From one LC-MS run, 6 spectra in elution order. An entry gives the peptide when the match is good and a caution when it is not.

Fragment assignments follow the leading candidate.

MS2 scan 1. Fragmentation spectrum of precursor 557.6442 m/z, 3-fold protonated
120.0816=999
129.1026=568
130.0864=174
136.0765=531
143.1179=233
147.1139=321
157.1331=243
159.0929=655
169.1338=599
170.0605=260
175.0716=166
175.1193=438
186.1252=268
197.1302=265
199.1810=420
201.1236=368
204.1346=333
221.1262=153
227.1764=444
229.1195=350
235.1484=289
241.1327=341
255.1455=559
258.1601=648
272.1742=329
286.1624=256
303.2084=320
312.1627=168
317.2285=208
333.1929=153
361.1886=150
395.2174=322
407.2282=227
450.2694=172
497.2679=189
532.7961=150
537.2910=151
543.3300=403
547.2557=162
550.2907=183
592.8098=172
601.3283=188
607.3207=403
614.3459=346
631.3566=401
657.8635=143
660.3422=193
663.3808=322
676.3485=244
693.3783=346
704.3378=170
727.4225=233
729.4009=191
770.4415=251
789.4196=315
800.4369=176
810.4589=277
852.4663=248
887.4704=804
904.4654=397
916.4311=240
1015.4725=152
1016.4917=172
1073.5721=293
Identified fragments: y1 at 175.1193 | y2 at 317.2285 | y4 at 543.3300 | y5 at 729.4009 | y6 at 800.4369 | y7 at 887.4704 | y9 at 1073.5721 | y9++ at 537.2910 | y10++ at 601.3283 | y11++ at 657.8635 | y12++ at 693.3783 | y10-NH3++ at 592.8098 | a2 at 258.1601 | W immonium at 159.0929
Suggested sequence: WVAIQSVSAWPEK[Methyl]R
Probability correct: 80%
Could also be: WVAIQSVSAWPE[Methyl]KR (prob. 10%)
These differ only in where the modification sits.

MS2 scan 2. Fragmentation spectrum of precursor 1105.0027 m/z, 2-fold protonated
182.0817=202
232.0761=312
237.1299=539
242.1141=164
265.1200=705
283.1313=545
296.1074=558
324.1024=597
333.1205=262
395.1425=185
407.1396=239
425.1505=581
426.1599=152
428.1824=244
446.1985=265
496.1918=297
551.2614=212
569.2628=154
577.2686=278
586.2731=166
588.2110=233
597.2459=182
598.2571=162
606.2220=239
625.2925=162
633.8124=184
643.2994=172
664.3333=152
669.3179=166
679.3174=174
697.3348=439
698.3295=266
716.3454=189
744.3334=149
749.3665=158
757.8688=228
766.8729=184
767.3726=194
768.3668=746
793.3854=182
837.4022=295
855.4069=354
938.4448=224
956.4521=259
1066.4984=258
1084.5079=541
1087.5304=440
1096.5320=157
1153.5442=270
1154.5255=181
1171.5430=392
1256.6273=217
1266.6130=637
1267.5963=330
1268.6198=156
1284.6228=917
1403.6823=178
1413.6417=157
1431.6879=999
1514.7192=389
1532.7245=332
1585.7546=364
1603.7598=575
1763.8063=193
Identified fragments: y1 at 182.0817 | y2 at 283.1313 | y3 at 446.1985 | y4 at 606.2220 | b2 at 237.1299 | b6 at 569.2628 | b8 at 697.3348 | b9 at 768.3668 | b10 at 855.4069 | b11 at 956.4521 | b12 at 1084.5079 | b13 at 1171.5430 | b13++ at 586.2731 | b14 at 1284.6228 | b15 at 1431.6879 | b15++ at 716.3454 | b16 at 1532.7245 | b16++ at 766.8729 | b17 at 1603.7598 | b18 at 1763.8063 | y2-H2O at 265.1200 | y3-H2O at 428.1824 | y4-H2O at 588.2110 | b6-H2O at 551.2614 | b8-H2O at 679.3174 | b11-H2O at 938.4448 | b12-H2O at 1066.4984 | b13-H2O at 1153.5442 | b13-NH3 at 1154.5255 | b13-H2O++ at 577.2686 | b14-H2O at 1266.6130 | b14-NH3 at 1267.5963 | b14-H2O++ at 633.8124 | b16-H2O at 1514.7192 | b16-H2O++ at 757.8688 | b17-H2O at 1585.7546 | b17-H2O++ at 793.3854 | a14 at 1256.6273 | AC[Carbamidomethyl] internal at 232.0761 | C[Carbamidomethyl]Y-CO internal at 296.1074 | C[Carbamidomethyl]Y internal at 324.1024 | AC[Carbamidomethyl]Y internal at 395.1425 | C[Carbamidomethyl]YT-H2O internal at 407.1396 | C[Carbamidomethyl]YT internal at 425.1505 | b16++ iso1 at 767.3726
Suggested sequence: VHTGSSGAASTQSLFTAC[Carbamidomethyl]YTY
Probability correct: 99%

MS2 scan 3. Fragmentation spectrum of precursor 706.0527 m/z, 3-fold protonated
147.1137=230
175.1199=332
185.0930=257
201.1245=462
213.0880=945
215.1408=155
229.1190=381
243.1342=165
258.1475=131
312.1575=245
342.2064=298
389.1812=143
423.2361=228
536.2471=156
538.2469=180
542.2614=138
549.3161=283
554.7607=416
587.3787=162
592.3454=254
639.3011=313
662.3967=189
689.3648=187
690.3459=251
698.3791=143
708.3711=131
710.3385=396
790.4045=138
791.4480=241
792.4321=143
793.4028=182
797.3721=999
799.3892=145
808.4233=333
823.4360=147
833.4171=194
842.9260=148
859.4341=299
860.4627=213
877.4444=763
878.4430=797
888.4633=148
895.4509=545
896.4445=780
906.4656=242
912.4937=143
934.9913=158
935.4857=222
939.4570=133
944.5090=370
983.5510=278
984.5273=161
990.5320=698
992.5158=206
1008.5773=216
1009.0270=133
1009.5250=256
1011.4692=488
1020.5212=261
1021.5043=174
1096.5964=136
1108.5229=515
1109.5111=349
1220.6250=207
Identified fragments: none made
Suggested sequence: none found

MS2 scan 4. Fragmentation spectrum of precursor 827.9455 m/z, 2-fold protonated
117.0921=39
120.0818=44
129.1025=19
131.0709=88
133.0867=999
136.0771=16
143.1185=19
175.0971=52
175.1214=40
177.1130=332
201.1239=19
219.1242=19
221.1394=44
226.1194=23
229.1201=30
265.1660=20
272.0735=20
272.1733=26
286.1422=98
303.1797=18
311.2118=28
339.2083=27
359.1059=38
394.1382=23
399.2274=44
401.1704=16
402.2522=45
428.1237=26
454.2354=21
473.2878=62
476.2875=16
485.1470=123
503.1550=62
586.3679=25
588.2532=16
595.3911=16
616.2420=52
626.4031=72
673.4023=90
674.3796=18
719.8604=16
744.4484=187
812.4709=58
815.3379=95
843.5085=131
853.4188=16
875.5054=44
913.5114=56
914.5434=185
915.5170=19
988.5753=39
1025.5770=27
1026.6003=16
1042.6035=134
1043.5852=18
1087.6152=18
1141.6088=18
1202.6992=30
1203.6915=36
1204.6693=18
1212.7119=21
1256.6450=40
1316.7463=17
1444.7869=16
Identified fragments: y1 at 175.1214 | y2 at 303.1797 | y5 at 626.4031 | y7 at 812.4709 | y8 at 913.5114 | y9 at 1026.6003 | y11 at 1256.6450 | b2 at 229.1201 | b3 at 286.1422 | b4 at 399.2274 | a2 at 201.1239
Suggested sequence: [Formyl]-TVGIDDLTGEPLIQR
Probability correct: 40%

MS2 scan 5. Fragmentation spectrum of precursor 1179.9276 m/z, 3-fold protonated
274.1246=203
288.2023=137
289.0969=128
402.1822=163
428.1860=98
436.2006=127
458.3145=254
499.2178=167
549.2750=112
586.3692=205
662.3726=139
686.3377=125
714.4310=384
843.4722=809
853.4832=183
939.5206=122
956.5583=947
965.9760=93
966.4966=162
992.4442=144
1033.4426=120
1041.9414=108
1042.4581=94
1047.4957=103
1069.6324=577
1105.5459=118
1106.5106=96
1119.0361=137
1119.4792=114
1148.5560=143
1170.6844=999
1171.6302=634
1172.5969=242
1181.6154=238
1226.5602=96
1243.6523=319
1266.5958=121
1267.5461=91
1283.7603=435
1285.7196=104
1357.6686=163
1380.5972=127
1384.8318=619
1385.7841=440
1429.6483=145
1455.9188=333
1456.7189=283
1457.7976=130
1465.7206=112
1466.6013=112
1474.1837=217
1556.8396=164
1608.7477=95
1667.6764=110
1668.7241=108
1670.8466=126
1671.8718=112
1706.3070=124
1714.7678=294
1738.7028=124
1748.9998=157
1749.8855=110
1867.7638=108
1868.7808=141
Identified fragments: y2 at 288.2023 | y4 at 458.3145 | y5 at 586.3692 | y6 at 714.4310 | y7 at 843.4722 | y8 at 956.5583 | y9 at 1069.6324 | y10 at 1170.6844 | y11 at 1283.7603 | y12 at 1384.8318 | b2 at 274.1246 | b3 at 402.1822 | b8 at 992.4442 | b9 at 1105.5459 | b11 at 1380.5972 | b16 at 1867.7638 | b18++ at 1041.9414 | y8-NH3 at 939.5206 | b18-NH3++ at 1033.4426 | b20-NH3++ at 1119.4792 | b22-NH3++ at 1226.5602 | C[Carbamidomethyl]Q internal at 289.0969 | b16 iso1 at 1868.7808
Suggested sequence: LC[Carbamidomethyl]QPEGIH[Carbamidomethyl]IC[Carbamidomethyl]DGTEAENTATLTLLEQQGLIR
Probability correct: 60%
Could also be: LC[Carbamidomethyl]QPE[Carbamidomethyl]GIHIC[Carbamidomethyl]DGTEAENTATLTLLEQQGLIR (prob. 5%)
These differ only in where the modification sits.

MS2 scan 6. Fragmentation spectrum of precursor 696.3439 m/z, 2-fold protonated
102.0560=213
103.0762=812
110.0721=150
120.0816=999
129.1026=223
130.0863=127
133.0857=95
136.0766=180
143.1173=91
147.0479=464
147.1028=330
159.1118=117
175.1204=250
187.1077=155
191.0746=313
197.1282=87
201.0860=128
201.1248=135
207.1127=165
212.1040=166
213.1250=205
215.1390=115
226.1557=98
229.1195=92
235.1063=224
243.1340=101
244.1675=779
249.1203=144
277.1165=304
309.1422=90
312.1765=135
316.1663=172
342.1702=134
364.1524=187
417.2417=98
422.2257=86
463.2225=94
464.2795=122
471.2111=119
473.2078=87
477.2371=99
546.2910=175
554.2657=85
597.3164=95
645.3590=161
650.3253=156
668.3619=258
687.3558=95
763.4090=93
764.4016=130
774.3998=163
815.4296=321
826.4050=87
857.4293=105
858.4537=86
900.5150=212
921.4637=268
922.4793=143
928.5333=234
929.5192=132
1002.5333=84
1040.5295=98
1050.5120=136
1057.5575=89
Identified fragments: y1 at 175.1204 | y3 at 417.2417 | y4 at 546.2910 | y5 at 645.3590 | y6 at 774.3998 | y7 at 921.4637 | y8 at 1050.5120 | b2 at 213.1250 | b3 at 342.1702 | b4 at 471.2111 | E immonium at 102.0560 | F immonium at 120.0816
Suggested sequence: [Formyl]-IAEEFEVELER
Probability correct: 85%

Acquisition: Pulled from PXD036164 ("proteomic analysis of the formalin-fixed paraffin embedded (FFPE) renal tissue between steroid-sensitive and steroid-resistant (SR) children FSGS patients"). The sample was sourced from Homo sapiens. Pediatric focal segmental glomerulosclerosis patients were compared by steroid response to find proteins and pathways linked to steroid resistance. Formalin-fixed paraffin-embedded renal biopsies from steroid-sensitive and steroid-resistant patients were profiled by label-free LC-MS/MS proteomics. Recorded for this sample: material: kidney biopsy, formalin-fixed paraffin-embedded; clinical group: focal segmental glomerulosclerosis (children). The digest was prepared with trypsin. Instrument = Q Exactive HF; fragmentation = HCD.